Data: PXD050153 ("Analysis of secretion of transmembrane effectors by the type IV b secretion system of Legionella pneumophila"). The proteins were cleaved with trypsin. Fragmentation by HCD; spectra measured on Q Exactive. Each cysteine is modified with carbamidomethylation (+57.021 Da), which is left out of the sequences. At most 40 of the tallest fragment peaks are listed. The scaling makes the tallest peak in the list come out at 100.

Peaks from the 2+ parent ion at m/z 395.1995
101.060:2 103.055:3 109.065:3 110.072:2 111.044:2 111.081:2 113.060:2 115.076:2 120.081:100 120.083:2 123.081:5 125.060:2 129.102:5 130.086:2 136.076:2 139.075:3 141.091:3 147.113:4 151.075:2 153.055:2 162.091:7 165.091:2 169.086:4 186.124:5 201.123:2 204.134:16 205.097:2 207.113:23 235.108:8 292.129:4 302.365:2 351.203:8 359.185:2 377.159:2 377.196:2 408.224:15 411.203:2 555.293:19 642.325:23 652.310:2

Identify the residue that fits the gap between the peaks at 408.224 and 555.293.
The difference is 147.069, which corresponds to phenylalanine (F), residue mass 147.068.

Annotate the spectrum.
147.113: y1+ +K, 204.134: y2+ +G, 351.203: y3+ +F, 408.224: y4+ +G, 555.293: y5+ +F, 642.325: y6+ +S, 235.108: b2+ +FS, 129.102: y1-H2O+, 130.086: y1-NH3+, 186.124: y2-H2O+, 207.113: a2+, 205.097: int FG, 292.129: int SFG, 120.081: imm. F

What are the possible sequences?
FSFGFGK
Confidence: firm, 99%

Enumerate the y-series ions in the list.
y1, y2, y3, y4, y5 and y6.

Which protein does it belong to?
Zinc metalloprotease (rseP, A0AAN5PJN1), residues 62 to 68 (shared; other genes: 1).

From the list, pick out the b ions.
b2.